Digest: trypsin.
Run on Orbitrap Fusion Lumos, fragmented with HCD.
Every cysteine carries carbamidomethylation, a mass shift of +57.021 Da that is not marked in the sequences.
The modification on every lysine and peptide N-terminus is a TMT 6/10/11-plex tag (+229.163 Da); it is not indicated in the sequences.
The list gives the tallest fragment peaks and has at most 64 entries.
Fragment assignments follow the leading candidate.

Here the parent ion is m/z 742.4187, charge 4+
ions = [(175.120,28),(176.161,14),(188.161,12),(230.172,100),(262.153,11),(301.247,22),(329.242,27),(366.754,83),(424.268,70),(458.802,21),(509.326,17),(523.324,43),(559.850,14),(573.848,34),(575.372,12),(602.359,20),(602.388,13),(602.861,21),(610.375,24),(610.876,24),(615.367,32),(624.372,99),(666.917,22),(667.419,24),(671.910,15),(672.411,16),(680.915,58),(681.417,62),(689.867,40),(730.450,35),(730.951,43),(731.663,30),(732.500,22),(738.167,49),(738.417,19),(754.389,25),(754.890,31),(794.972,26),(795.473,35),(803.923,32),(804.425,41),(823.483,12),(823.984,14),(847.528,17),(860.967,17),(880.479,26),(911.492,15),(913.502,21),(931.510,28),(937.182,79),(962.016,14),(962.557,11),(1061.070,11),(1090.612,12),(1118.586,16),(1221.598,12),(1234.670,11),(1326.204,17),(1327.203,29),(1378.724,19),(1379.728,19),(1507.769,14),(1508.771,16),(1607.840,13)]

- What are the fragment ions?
  y1 = 175.120, y2 = 262.153, y4 = 732.500, y4^2 = 366.754, y5 = 847.528, y5^2 = 424.268, y6 = 962.557, y7 = 1090.612, y9 = 1234.670, y11 = 1378.724, y11^2 = 689.867, y12 = 1507.769, y12^2 = 754.389, y13^2 = 803.923, b1 = 329.242, b4^2 = 458.802, b5^2 = 523.324, b6^2 = 573.848, b7^2 = 624.372, b8^2 = 680.915, b9^2 = 730.450, b10^2 = 794.972, b11^2 = 823.483, b20^3 = 931.510, y3-NH3 = 602.388, b7-H2O^2 = 615.367, b8-H2O^2 = 671.910, a1 = 301.247, precursor-NH3^4 = 738.167, tag ion = 230.172, b8-H2O^2 iso1 = 672.411, b8^2 iso1 = 681.417, b9^2 iso1 = 730.951, precursor-NH3^4 iso1 = 738.417, y12^2 iso1 = 754.890, b10^2 iso1 = 795.473, y13^2 iso1 = 804.425, b11^2 iso1 = 823.984, y11 iso1 = 1379.728, y12 iso1 = 1508.771

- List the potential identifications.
  VTKEETTIVEGSGSQDDIKSR (0.99)

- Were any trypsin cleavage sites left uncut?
  missed=2; after K3 and K19.